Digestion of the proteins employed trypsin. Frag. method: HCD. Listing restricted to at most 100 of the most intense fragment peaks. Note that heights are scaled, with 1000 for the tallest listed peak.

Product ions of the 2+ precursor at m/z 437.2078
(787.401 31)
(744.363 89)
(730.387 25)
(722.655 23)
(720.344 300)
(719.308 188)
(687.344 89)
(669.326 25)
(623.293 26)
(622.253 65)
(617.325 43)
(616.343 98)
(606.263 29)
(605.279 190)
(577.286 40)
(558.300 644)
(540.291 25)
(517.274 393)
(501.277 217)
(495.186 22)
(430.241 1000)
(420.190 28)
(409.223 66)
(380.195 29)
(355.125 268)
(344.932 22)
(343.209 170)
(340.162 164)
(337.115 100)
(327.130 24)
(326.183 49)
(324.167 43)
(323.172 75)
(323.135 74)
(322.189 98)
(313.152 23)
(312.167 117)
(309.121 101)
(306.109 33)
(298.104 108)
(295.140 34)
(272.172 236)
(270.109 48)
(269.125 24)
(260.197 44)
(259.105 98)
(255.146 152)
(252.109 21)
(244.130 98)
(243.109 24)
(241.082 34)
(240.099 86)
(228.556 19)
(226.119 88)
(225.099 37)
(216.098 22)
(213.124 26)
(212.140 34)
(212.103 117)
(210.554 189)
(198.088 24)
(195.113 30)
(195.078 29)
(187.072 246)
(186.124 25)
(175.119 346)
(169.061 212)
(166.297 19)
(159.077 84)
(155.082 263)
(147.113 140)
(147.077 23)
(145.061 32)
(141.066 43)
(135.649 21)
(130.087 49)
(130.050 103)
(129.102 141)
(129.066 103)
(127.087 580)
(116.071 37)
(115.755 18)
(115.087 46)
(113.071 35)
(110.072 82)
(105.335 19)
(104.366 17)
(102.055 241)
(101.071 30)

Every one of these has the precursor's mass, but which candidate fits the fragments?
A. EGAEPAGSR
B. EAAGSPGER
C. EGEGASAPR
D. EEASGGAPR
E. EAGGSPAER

C fits best. Number of matched b and y ions: 5 for A, 2 for B, 9 for C, 4 for D and 2 for E.

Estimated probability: 99%
Annotated peaks: internal GA-28 101.071, a1 102.055, internal GA 129.066, a2 159.077, b2-18 169.061, y1 175.119, b2 187.072, internal GAS-18 198.088, internal GAS 216.098, y2-17 255.146, y2 272.172, b3-18 298.104, y3-17 326.183, y3 343.209, b4-18 355.125, y4 430.241, y5 501.277, y6-18 540.291, y6 558.300, y7-18 669.326, y7 687.344, y8 744.363